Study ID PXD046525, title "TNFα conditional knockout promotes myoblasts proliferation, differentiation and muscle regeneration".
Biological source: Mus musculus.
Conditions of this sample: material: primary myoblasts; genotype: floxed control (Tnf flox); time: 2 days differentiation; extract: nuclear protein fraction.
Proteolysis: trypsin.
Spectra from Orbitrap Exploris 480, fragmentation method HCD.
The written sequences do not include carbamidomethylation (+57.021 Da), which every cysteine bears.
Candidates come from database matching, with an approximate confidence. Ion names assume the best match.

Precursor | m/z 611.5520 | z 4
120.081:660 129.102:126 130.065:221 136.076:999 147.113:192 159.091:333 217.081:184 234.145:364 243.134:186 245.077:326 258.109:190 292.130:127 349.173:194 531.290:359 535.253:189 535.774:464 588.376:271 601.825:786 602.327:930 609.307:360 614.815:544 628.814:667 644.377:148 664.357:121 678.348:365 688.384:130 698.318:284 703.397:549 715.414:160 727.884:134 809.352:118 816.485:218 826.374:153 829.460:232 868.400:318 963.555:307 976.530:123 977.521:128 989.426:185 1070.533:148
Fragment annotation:
147.113,y_1
234.145,y_2
349.173,y_3
535.253,y_4
698.318,y_5
826.374,y_6
1070.533,b_10
535.774,b_10^2+
628.814,b_11^2+
678.348,b_12^2+
727.884,b_13^2+
129.102,y_1-H2O
809.352,y_6-NH3
136.076,imm Y
159.091,imm W
First choice: GPVHLVHSENWVVYQYWN[+0.9840]SK
Confidence in the match: 0.99
Precursor mass error: +1.3 ppm
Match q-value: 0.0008
Protein: ER membrane protein complex subunit 1 (Emc1, Q8C7X2)
Precursor neutral mass: 2442.179 Da
Residues whose order the peaks leave open: G1-N10